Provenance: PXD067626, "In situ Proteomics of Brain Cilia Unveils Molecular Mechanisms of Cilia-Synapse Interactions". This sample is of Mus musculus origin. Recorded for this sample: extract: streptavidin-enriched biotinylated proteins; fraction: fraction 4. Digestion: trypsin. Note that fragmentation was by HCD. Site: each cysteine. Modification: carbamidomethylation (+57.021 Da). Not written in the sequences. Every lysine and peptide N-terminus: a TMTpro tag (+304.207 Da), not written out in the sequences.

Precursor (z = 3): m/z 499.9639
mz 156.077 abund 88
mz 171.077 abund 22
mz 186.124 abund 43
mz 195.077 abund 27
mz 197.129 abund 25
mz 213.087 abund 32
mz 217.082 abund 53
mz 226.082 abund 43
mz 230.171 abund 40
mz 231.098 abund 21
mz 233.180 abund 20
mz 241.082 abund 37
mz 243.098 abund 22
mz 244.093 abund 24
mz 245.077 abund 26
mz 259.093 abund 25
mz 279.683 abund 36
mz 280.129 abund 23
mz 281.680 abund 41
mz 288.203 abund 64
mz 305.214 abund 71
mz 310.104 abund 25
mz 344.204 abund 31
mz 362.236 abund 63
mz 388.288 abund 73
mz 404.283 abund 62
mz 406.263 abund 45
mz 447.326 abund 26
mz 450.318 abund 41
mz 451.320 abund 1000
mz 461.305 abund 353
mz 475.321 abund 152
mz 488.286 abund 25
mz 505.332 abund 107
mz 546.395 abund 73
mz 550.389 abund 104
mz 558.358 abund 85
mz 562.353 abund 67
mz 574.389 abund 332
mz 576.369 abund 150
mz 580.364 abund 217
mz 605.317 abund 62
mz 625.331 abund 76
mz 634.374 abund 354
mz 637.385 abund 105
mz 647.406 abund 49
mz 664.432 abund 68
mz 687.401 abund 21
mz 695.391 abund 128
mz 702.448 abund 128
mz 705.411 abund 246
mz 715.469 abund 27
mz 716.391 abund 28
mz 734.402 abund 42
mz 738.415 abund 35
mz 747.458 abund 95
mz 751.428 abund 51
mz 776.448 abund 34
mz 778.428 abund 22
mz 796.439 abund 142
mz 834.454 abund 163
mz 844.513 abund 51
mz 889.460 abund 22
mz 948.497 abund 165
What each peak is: 451.320 is y1+ +K, 580.364 is y2+ +E, 695.391 is y3+ +D, 796.439 is y4+ +T, 404.283 is b1+ +V, 461.305 is b2+ +G, 574.389 is b3+ +I, 702.448 is b4+ +Q, 562.353 is y2-H2O+, 281.680 is y2-H2O++, 778.428 is y4-H2O+, 546.395 is a3+, 217.082 is internal TD, 245.077 is internal DE, 305.214 is cleaved tag
Sequence: VGIQTDEK
ID confidence: 75%
Next best: GIVQSEEK (20%)
The fragments do not clearly separate these candidates.
Likely also present: GLTEENVK, 3+, precursor 499.96. Ions: 475.321 is b2+, 550.389 is y2+, 576.369 is b3+, 664.432 is y3+, 705.411 is b4+, 834.454 is b5+, 948.497 is b6+